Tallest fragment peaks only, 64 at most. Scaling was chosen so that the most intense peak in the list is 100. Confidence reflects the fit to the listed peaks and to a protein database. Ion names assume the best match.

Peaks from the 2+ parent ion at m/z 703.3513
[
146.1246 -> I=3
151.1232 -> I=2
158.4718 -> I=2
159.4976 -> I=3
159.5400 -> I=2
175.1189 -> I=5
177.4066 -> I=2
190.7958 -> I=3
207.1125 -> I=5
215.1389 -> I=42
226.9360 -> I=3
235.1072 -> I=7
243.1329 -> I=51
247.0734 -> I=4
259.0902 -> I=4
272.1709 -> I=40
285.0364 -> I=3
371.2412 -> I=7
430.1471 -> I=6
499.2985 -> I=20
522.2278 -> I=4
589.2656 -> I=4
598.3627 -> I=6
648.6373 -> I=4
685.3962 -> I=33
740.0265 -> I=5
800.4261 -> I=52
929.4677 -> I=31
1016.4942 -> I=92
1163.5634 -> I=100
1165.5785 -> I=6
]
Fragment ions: 1163.56 is y10, 1016.49 is y9, 800.43 is y7, 243.13 is b2, 215.14 is a2, 272.17 is y2, 685.40 is y6, 929.47 is y8, 499.30 is y4, 235.11 is int FS, 371.24 is y3, 598.36 is y5, 175.12 is y1, 207.11 is int FS-CO
Proposed peptide: LEFSEDSVQVPR
Posterior probability: 0.99
PTMs: none | Formula: C61H96N16O22 | Theoretical neutral mass: 1404.6885 Da | Precursor mass error: -0.3 ppm | Intensity explained: 89% | Bonds covered: 10 of 11 | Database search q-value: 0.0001 | From protein: RNA-binding protein FXR2 (FXR2, P51116) | Residues: 289-300 | Precursor neutral mass: 1404.688 Da | Order taken from the database: L1-E2

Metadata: The sample originates from Homo sapiens. Sample details: strain: LS174T; material: colon epithelial cell line. Proteolytic enzyme: trypsin. MS/MS acquired on Q Exactive. Fragment m/z values are singly charged equivalents where a charge could be assigned, and as recorded otherwise.